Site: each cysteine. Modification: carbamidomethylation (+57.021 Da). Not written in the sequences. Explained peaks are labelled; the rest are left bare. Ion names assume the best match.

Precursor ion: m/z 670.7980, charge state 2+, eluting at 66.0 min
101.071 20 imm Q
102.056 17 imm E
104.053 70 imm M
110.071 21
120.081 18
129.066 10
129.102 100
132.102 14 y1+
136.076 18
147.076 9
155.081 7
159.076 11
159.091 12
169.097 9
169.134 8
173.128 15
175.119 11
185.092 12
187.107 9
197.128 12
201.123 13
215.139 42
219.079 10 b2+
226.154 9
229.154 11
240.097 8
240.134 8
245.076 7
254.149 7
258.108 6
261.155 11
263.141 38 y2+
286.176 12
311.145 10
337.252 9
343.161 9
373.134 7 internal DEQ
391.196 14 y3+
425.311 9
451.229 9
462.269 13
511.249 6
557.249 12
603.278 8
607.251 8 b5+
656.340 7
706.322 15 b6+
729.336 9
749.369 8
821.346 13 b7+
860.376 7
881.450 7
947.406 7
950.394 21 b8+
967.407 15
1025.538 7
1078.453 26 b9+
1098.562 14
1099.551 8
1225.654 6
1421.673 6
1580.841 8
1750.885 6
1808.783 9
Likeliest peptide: MSMKEVDEQML
Confidence: 99%
PTMs: none | Formula: C54H93N13O20S3 | Calculated mass: 1339.5822 Da | Backbone bonds with an ion: 7 of 10 | Observed mass: 1339.581 Da | Order taken from the database: M1-S2, M3-E5

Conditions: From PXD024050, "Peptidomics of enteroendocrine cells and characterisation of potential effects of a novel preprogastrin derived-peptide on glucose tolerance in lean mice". The sample derives from Mus musculus. The peptides were analyzed without enzymatic digestion. The spectra were recorded on Q Exactive.